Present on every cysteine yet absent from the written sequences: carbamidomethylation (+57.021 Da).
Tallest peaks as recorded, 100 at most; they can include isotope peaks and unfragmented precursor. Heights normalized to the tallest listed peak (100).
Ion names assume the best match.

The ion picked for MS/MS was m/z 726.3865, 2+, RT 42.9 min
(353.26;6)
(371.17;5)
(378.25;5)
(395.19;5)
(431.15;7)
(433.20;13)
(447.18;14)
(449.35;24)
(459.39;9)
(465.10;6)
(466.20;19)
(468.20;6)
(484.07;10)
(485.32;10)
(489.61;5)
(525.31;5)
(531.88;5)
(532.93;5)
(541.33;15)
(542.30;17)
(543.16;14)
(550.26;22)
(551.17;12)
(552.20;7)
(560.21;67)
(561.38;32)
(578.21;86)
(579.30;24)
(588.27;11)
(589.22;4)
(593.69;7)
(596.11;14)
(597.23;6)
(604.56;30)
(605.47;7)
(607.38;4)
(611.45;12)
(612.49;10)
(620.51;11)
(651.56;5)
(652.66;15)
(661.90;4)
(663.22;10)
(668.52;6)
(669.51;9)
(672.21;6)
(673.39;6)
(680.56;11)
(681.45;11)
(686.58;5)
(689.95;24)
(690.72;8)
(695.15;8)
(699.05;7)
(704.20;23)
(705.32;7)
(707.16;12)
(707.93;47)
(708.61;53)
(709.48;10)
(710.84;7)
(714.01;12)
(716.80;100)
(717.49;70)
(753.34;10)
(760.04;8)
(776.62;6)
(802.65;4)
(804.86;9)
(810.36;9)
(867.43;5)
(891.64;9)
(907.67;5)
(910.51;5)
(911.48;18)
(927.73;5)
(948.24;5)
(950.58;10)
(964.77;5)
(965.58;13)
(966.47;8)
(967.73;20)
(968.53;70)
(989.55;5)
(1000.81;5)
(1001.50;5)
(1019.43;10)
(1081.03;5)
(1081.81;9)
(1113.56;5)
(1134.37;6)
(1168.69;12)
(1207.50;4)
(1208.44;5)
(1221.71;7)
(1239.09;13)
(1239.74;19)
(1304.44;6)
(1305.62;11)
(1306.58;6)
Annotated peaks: 681.45 (y_6) | 810.36 (y_7) | 911.48 (y_8) | 968.53 (y_9) | 1081.81 (y_10) | 1168.69 (y_11) | 1239.74 (y_12) | 620.51 (y_12++) | 371.17 (b_4) | 541.33 (b_6) | 950.58 (y_9-H2O) | 1221.71 (y_12-H2O) | 353.26 (b_4-H2O) | 466.20 (b_5-H2O) | 753.34 (b_8-H2O) | 717.49 (precursor-H2O++)
Sequence: VIASIGTEELDGNK(+6), near certain, 99%
Chemical formula: C55[13C]6H104N16O24; Calculated mass: 1450.7611 Da; Cleavages seen: 7 of 13; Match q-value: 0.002; From protein: Importin subunit beta-4 (KAP123, P40069); Residues: 105-118; Species: Saccharomyces cerevisiae; Measured neutral mass: 1450.758 Da

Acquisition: The biological material was derived from Saccharomyces cerevisiae. Conditions of this sample: material: mother cells; treatment: alpha-factor synchronization; time: one cell cycle after G1 release; fraction: fraction 3. Proteolytic enzyme: trypsin. Analysis was carried out on LTQ Orbitrap. Low-resolution MS/MS; allow 0.5 m/z on fragment masses.